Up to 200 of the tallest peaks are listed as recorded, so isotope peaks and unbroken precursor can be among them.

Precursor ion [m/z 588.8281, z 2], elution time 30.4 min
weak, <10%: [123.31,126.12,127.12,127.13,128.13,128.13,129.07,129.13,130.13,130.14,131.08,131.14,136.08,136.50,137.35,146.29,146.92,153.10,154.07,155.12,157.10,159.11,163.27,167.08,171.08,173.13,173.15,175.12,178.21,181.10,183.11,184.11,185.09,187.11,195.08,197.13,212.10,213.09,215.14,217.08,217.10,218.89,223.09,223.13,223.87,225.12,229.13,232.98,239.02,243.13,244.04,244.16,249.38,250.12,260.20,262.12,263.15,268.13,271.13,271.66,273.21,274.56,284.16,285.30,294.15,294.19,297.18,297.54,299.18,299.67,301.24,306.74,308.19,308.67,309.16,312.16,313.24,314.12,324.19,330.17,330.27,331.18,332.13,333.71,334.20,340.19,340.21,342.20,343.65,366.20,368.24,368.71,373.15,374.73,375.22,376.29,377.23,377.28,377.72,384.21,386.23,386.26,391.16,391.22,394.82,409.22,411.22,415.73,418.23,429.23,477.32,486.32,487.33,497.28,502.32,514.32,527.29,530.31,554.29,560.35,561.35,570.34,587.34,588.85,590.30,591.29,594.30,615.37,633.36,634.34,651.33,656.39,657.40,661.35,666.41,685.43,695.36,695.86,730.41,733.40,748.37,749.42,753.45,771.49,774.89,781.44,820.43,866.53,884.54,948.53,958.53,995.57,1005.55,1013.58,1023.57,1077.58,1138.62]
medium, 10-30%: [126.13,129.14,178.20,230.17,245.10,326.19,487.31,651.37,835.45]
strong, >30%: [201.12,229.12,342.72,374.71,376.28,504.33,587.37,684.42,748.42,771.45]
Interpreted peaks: y1 +K(+229.16) = 376.28; y2 +Q = 504.33; y3 +M(+15.99) = 651.37; y4 +P = 748.42; y4++ = 374.71; y5 +S = 835.45; y5++ = 418.23; y6 +L = 948.53; y7 +E = 1077.58; b2 +VE = 229.12; b3 +L = 342.20; b4 +S = 429.23; y2-H2O = 486.32; y2-NH3 = 487.31; y3-CH4SO = 587.37; y3-H2O = 633.36; y3-NH3 = 634.34; y4-CH4SO = 684.42; y4-H2O = 730.41; y4-CH4SO++ = 342.72; y4-NH3++ = 366.20; y5-CH4SO = 771.45; y5-CH4SO++ = 386.23; y5-H2O++ = 409.22; y6-CH4SO = 884.54; y7-CH4SO = 1013.58; b3-H2O = 324.19; b4-H2O = 411.22; a2 = 201.12; SP-CO internal = 157.10; SP-H2O internal = 167.08; SP internal = 185.09; EL-CO internal = 215.14; PM(+15.99)-CO internal = 217.10; EL-H2O internal = 225.12; EL internal = 243.13; PM(+15.99) internal = 245.10; ELS-H2O internal = 312.16; SPM(+15.99)-H2O internal = 314.12; ELS internal = 330.17; SPM(+15.99) internal = 332.13; PM(+15.99)Q internal = 373.15; intact tag = 230.17; reporter = 126.12; reporter = 126.13; reporter = 127.12; reporter = 127.13; reporter = 128.13; reporter = 128.13; reporter = 129.13; reporter = 129.14; reporter = 130.13; reporter = 130.14; reporter = 131.14; y4++ iso1 = 375.22; y1 iso1 = 377.28; y4-CH4SO iso1 = 685.43; y4 iso1 = 749.42
Possible sequences:
1. VELSPM(+15.99)QK(+229.16): almost certain, 99%
PTMs: oxidation on M6 and a TMT 6/10/11-plex tag on K8
Precursor mass error: -0.6 ppm
Share of listed intensity explained: 79%

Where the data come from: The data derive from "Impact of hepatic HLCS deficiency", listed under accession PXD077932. Origin (species): Mus musculus. Conditions of this sample: run type: fraction series; material: liver; genotype: Hlcs floxed; time: 24 h fasted; tmt mix: eGFP-injected control and iCre-injected Hlcs liver knockout; fraction: 24. Peptides were generated by digestion with trypsin. For these measurements the instrument was Orbitrap Fusion Lumos and fragmentation was done by HCD.